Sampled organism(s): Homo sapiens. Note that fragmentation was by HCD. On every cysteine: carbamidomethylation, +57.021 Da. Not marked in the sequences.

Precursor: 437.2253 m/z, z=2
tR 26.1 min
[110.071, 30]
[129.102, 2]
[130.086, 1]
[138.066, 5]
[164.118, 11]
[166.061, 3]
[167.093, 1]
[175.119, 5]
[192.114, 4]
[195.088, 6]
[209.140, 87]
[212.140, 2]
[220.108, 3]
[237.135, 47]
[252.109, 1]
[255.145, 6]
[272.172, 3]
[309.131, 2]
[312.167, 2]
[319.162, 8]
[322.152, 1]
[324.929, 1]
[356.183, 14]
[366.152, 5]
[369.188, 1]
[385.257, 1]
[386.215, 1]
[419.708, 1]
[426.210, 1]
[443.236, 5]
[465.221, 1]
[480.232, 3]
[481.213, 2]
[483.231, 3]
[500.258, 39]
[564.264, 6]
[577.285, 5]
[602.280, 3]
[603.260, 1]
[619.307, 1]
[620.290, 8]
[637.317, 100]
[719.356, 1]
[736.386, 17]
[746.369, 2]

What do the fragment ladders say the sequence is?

From precursor m/z 437.2253 and charge 2+, the neutral mass comes to 872.436 Da.

y ladder (C-terminus first), start = water + proton (19.018):
y1 175.119: +156.101 = R
y2 272.172: +97.053 = P
y? 386.215: +114.043 = tentatively N, or G + G
y? 443.236: +57.021 = G
y? 500.258: +57.022 = G
y? 637.317: +137.059 = H
y? 736.386: +99.069 = V
Gap between the last y ion and the whole peptide (MH+): 137.06 = H

The b ions, taken from the N-terminus, build up from a proton (1.007):
b2 237.135: +236.128 = a gap that fits H + V (order open)
b? 602.280: +365.145 = a gap, left open
How far from the last b ion to MH+ minus water? 253.15 = a gap that fits P + R (order open)

What the steps support is HVHGG<gap 114.043>PR; they leave the rest open.

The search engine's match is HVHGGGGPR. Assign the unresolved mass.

GG accounts for the 114.043 gap (calc. 114.043).
Its calculated mass is 872.437 Da, and the precursor gives 872.436.

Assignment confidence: 99%
Explained peaks: imm(H) 110.07, int HG-CO 167.09, y1 175.12, int HG 195.09, a2 209.14, b2 237.14, int HGG 252.11, y2-NH3 255.15, y2 272.17, int HGGG 309.13, y3-NH3 312.17, y7++ 319.16, b3-H2O 356.18, y4-NH3 369.19, y4 386.22, y5-NH3 426.21, y5 443.24, y6-NH3 483.23, y6 500.26, b7 602.28, y7-NH3 620.29, y7 637.32, y8-NH3 719.36, y8 736.39